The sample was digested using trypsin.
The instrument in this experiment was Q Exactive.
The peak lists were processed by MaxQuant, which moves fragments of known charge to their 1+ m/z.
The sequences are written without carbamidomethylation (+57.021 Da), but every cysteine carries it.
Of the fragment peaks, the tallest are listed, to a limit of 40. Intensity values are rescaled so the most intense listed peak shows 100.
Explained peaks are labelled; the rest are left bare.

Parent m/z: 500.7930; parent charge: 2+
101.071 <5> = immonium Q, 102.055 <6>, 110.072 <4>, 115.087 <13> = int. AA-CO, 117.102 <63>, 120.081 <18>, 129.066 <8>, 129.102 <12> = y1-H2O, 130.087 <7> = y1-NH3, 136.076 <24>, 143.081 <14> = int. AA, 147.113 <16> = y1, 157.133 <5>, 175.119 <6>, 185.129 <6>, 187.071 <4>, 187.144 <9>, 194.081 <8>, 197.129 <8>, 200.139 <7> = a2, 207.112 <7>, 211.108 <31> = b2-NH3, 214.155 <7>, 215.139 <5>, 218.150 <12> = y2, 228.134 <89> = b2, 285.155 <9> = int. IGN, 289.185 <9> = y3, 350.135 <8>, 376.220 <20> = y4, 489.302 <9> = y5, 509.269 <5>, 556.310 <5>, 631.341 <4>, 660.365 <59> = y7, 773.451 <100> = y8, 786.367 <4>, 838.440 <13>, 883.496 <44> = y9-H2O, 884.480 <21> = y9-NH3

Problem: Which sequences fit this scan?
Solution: VQIGNISAAK
Est. probability: 0.99
Also possible: nothing close

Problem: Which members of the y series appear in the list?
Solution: y1, y2, y3, y4, y5, y7 and y8.

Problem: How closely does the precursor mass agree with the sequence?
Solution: The theoretical value, m/z 500.7929, yields a relative error of +0.2 ppm.

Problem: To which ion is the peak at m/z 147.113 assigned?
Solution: The peak at m/z 147.113 belongs to y1, i.e. the last residue (K), charge 1+.